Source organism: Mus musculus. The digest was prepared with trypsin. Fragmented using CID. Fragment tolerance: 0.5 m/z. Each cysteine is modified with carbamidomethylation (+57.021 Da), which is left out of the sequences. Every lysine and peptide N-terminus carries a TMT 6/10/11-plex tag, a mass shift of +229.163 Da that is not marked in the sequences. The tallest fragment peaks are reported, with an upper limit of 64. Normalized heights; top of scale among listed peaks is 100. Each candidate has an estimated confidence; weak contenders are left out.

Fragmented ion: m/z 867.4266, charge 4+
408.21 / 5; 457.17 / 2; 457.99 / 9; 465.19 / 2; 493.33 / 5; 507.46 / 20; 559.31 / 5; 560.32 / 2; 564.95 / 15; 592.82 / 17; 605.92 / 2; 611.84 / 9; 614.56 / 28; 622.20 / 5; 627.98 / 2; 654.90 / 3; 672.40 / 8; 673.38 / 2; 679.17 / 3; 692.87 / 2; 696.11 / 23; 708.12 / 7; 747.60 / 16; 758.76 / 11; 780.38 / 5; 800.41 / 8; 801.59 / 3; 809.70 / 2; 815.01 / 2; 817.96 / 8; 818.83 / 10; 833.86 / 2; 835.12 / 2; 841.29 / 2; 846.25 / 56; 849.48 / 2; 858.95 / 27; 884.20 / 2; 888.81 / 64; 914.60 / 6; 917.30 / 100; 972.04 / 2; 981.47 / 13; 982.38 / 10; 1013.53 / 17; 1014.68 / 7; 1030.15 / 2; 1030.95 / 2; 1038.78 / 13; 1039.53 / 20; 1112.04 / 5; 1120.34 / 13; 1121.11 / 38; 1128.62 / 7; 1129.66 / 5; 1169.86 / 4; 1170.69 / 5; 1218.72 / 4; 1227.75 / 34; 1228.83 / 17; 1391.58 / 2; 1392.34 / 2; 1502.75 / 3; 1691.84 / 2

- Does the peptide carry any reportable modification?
  Nope.

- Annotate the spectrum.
  627.98,y9²⁺
708.12,y10²⁺
758.76,y11²⁺
888.81,y13²⁺
592.82,y13³⁺
917.30,y14²⁺
611.84,y14³⁺
981.47,y15²⁺
654.90,y15³⁺
1038.78,y16²⁺
1120.34,y17²⁺
747.60,y17³⁺
818.83,y19³⁺
559.31,b3
672.40,b4
800.41,b5
914.60,b6
457.99,b6²⁺
1013.53,b7
507.46,b7²⁺
1128.62,b8
564.95,b8²⁺
614.56,b9²⁺
696.11,b10²⁺
1691.84,b13
846.25,b13²⁺
1030.15,y16-H2O²⁺
1218.72,y19-H2O²⁺
1227.75,y19²⁺ or b9
560.32,b3 isotope
673.38,b4 isotope
801.59,b5 isotope
1014.68,b7 isotope
1129.66,b8 isotope

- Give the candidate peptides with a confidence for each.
  SIEIQNVDVYDEGPYTCSVQTDNHPK (confidence 99%)